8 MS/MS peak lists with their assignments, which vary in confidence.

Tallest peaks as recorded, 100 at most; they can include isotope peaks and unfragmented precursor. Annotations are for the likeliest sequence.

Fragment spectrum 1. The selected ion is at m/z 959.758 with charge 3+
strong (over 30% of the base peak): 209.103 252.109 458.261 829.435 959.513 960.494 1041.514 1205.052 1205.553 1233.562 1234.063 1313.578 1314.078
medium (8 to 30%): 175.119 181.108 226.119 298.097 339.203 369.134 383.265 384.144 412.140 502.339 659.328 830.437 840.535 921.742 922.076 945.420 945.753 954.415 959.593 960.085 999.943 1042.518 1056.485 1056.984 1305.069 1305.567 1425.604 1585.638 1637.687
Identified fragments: 175.119 y1, 226.119 internal-GPA, 252.109 b2, 298.097 internal-HC[Carbamidomethyl], 384.144 a3, 412.140 b3, 659.328 y5, 829.435 y7, 830.437 y7 isotope, 921.742 y23 3+, 922.076 y23 3+ isotope, 999.943 y16 2+, 1041.514 y9, 1042.518 y9 isotope, 1056.485 y17 2+, 1056.984 y17 2+ isotope, 1205.052 y20 2+, 1205.553 y20 2+ isotope, 1233.562 y21 2+, 1234.063 y21 2+ isotope, 1305.069 y22-NH3 2+, 1305.567 y22-NH3 2+ isotope, 1313.578 y22 2+, 1314.078 y22 2+ isotope
Interpretation: [Carbamyl]-AHC[Carbamidomethyl]GPAELC[Carbamidomethyl]EFYSRDPDGLPC[Carbamidomethyl]NLR
ID confidence: 0.90

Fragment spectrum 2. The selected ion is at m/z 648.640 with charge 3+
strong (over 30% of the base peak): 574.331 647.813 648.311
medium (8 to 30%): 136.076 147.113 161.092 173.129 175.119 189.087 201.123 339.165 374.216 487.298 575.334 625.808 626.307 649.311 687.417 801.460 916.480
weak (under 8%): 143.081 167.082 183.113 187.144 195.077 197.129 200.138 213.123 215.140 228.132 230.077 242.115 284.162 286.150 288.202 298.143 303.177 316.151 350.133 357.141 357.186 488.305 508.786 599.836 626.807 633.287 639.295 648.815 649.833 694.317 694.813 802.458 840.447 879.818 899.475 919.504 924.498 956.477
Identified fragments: 136.076 Y immonium, 161.092 a2, 173.129 internal-SI-CO, 175.119 y1, 183.113 internal-SI-H2O, 189.087 b2, 200.138 internal-NI-CO, 201.123 internal-SI, 228.132 internal-NI, 230.077 internal-DN, 284.162 b3-H2O, 286.150 y2-NH3, 303.177 y2, 316.151 internal-SID, 350.133 internal-DAY, 357.186 y3-NH3, 374.216 y3, 487.298 y4, 488.305 y4 isotope, 574.331 y5, 575.334 y5 isotope, 633.287 b6-H2O, 687.417 y6, 801.460 y7, 802.458 y7 isotope, 916.480 y8
Interpretation: TSIDAYDN[Deamidated]FDNISLAQR
ID confidence: 0.55
Next best: TSIDAYDNFDNISLAQR isolated at M+1 (0.45)
Deamidation and a 13C precursor both add about 1 Da.

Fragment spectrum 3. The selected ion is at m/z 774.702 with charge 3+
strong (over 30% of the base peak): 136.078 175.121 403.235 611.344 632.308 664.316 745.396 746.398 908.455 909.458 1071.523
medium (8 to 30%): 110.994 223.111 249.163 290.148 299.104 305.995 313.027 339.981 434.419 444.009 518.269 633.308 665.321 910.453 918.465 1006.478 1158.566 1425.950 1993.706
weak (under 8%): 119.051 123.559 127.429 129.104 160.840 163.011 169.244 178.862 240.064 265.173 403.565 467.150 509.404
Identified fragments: 136.078 Y immonium, 175.121 y1, 290.148 y2, 403.235 y3, 518.269 y4, 632.308 y5, 633.308 y5 isotope, 745.396 y6, 746.398 y6 isotope, 908.455 y7, 909.458 y7 isotope, 1071.523 y8
Interpretation: [Carbamyl]-REYQLSDSTKYYLNDLDR
ID confidence: 0.90

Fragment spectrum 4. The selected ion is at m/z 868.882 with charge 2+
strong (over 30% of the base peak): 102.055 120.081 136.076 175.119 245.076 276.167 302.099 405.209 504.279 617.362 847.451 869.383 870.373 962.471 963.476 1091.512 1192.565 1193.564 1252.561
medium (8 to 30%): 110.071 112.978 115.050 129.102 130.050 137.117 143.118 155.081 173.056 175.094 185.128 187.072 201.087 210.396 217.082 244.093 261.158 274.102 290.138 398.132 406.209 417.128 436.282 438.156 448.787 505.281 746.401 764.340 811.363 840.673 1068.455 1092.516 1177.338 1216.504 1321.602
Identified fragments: 102.055 E immonium, 173.056 b2, 175.119 y1, 187.072 internal-GE, 217.082 internal-DT, 244.093 internal-DQ, 245.076 internal-ED, 274.102 a3, 276.167 y2, 302.099 b3, 405.209 y3, 406.209 y3 isotope, 417.128 b4, 504.279 y4, 505.281 y4 isotope, 617.362 y5, 746.401 y6, 811.363 y14 2+, 847.451 y7, 962.471 y8, 963.476 y8 isotope, 1091.512 y9, 1092.516 y9 isotope, 1192.565 y10, 1193.564 y10 isotope
Interpretation: DGEDQTQ[Deamidated]DTELVETR
ID confidence: 0.99

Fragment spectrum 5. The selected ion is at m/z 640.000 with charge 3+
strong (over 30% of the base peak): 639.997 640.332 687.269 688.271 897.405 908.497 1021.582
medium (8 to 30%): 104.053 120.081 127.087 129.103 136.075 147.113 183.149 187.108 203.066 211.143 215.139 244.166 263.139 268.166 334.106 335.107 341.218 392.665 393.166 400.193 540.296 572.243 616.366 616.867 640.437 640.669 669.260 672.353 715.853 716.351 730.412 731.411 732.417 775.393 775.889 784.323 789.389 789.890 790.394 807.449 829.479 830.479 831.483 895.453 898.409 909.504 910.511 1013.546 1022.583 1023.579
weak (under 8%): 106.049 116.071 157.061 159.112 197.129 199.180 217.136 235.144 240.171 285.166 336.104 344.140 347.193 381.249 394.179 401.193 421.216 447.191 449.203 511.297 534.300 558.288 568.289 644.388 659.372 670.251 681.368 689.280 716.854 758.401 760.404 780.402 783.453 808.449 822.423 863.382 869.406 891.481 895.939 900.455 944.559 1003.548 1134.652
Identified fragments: 120.081 F immonium, 129.103 y1-H2O, 136.075 Y immonium, 147.113 y1, 183.149 internal-PL-CO, 197.129 internal-LT-H2O, 211.143 internal-PL, 215.139 internal-LT, 244.166 y2, 285.166 b2, 341.218 y3, 344.140 b6 2+, 392.665 b7 2+, 393.166 b7 2+ isotope, 400.193 b3, 401.193 b3 isotope, 421.216 internal-TYR, 449.203 b8 2+, 511.297 y8 2+, 534.300 internal-LTYR, 568.289 internal-TYRF, 572.243 b5, 616.366 y10 2+, 616.867 y10 2+ isotope, 639.997 p 3+, 640.332 p 3+ isotope, 640.669 p 3+ 2nd isotope, 644.388 y5, 669.260 b6-H2O, 687.269 b6, 688.271 b6 isotope, 689.280 b6 2nd isotope, 715.853 b12 2+, 716.351 b12 2+ isotope, 716.854 b12 2+ 2nd isotope, 784.323 b7, 789.389 b13 2+, 789.890 b13 2+ isotope, 790.394 b13 2+ 2nd isotope, 807.449 y6, 808.449 y6 isotope, 869.406 a8, 891.481 y7-NH3, 897.405 b8, 898.409 b8 isotope, 908.497 y7, 909.504 y7 isotope, 910.511 y7 2nd isotope, 1021.582 y8, 1022.583 y8 isotope, 1023.579 y8 2nd isotope
Interpretation: RQN[Deamidated]GDDPLLTYRFPPK
ID confidence: 0.98

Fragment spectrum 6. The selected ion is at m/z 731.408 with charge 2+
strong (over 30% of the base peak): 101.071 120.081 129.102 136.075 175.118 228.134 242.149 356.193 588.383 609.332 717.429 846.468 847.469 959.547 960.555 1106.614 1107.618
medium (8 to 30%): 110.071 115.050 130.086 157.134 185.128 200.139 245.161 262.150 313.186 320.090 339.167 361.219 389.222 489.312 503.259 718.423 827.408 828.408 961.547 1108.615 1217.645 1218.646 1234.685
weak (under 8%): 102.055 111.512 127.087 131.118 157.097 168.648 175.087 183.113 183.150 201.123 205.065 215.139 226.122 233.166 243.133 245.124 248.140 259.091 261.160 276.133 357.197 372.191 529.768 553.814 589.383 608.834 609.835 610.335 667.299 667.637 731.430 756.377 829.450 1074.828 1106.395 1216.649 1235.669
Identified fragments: 101.071 Q immonium, 102.055 E immonium, 115.050 b1, 120.081 F immonium, 175.118 y1, 200.139 a2, 215.139 internal-LE-CO, 228.134 b2, 233.166 internal-FL-CO, 242.149 internal-LQ, 243.133 internal-LE, 245.124 y2-NH3, 248.140 internal-QF-CO, 259.091 internal-EE, 261.160 internal-FL, 262.150 y2, 276.133 internal-QF, 339.167 b3-NH3, 356.193 b3, 357.197 b3 isotope, 361.219 y3, 489.312 y4, 503.259 b4, 553.814 y9 2+, 588.383 y5, 589.383 y5 isotope, 608.834 y10-H2O 2+, 609.332 y10-NH3 2+, 609.835 y10-NH3 2+ isotope, 610.335 y10-NH3 2+ 2nd isotope, 717.429 y6, 829.450 y7-NH3, 846.468 y7, 847.469 y7 isotope, 959.547 y8, 960.555 y8 isotope, 1106.614 y9, 1107.618 y9 isotope, 1108.615 y9 2nd isotope, 1216.649 y10-H2O, 1217.645 y10-NH3, 1218.646 y10-NH3 isotope, 1234.685 y10
Interpretation: [Carbamyl]-ALQFLEEVKVSR
ID confidence: 0.99

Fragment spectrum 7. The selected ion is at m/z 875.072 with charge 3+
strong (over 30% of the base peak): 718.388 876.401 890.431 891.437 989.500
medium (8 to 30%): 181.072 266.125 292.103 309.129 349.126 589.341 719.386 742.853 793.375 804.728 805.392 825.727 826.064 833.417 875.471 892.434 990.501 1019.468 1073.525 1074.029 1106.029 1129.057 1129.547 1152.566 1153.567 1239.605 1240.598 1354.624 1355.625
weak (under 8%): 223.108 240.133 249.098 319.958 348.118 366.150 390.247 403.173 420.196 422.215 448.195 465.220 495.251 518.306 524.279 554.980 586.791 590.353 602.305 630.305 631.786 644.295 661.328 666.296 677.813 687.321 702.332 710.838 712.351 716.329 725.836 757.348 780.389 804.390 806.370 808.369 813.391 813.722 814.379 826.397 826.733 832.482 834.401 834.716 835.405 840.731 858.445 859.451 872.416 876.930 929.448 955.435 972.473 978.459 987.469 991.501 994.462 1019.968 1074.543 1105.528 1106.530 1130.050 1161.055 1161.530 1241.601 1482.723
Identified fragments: 181.072 b1, 292.103 b2-NH3, 309.129 b2, 349.126 b3-NH3, 366.150 b3, 390.247 y3, 448.195 b4-NH3, 465.220 b4, 495.251 y9 2+, 518.306 y4, 589.341 y5, 718.388 y6, 719.386 y6 isotope, 833.417 y7, 872.416 y8-H2O, 890.431 y8, 891.437 y8 isotope, 892.434 y8 2nd isotope, 972.473 y9-NH3, 989.500 y9, 990.501 y9 isotope, 991.501 y9 2nd isotope, 1152.566 y10, 1153.567 y10 isotope
Interpretation: [Carbamyl]-HQGVMVGMGQKDC[Carbamidomethyl]YVGDEAQSKR
ID confidence: 0.90

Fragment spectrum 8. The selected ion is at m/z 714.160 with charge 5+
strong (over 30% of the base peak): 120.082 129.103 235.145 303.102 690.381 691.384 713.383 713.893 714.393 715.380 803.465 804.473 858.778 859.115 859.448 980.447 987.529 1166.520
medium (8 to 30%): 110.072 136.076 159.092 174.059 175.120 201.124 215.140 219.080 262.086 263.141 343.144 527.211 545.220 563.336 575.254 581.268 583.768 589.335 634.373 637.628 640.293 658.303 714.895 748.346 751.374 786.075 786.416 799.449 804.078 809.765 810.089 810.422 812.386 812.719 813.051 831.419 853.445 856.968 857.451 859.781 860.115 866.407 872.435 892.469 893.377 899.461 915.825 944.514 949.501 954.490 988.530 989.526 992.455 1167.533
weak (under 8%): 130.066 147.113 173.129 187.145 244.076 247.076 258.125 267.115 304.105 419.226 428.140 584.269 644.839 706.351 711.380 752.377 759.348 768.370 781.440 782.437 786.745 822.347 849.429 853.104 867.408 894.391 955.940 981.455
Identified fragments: 110.072 H immonium, 120.082 F immonium, 129.103 y1-H2O, 147.113 y1, 751.374 y13 2+, 759.348 y6, 786.075 y20 3+, 786.416 y20 3+ isotope, 786.745 y20 3+ 2nd isotope, 809.765 y21 3+, 822.347 b7, 849.429 y15 2+, 858.778 y22 3+, 859.115 y22 3+ isotope, 859.448 y22 3+ 2nd isotope, 859.781 y22 3+ 3rd isotope, 872.435 y7, 893.377 b8, 992.455 b9
Interpretation: FKDMNADAVFAFQLRNPVHNGHALLMQDTHK isolated at M+1
ID confidence: 0.85
Next best: anything else (0.15)

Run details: Organism: Homo sapiens. Digested with trypsin. Peptides were fragmented with HCD.